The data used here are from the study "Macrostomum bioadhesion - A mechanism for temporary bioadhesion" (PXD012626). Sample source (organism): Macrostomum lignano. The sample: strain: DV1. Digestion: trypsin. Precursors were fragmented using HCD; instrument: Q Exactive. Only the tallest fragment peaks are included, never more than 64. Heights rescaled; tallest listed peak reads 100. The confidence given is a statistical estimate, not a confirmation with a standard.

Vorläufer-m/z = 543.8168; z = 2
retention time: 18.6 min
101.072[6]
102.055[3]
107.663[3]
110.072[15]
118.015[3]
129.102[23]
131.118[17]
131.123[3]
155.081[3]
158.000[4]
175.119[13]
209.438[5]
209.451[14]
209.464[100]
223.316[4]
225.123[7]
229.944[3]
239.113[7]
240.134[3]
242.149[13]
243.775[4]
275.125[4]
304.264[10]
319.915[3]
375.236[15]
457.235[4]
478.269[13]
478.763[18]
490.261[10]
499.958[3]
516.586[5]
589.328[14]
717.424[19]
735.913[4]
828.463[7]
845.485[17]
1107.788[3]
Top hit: IQQKVDSIR (0.99)
Intensity explained: 38%
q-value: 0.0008
Stretches of unproven order: I1-Q2, S7-I8
Fragment matches:
- 717.424: y6
- 478.763: y8-NH3++
- 845.485: y7
- 375.236: y3
- 589.328: y5
- 478.269: y8-H2O++
- 175.119: y1
- 242.149: b2
- 490.261: y4
- 828.463: y7-NH3
- 225.123: b2-NH3
- 101.072: imm Q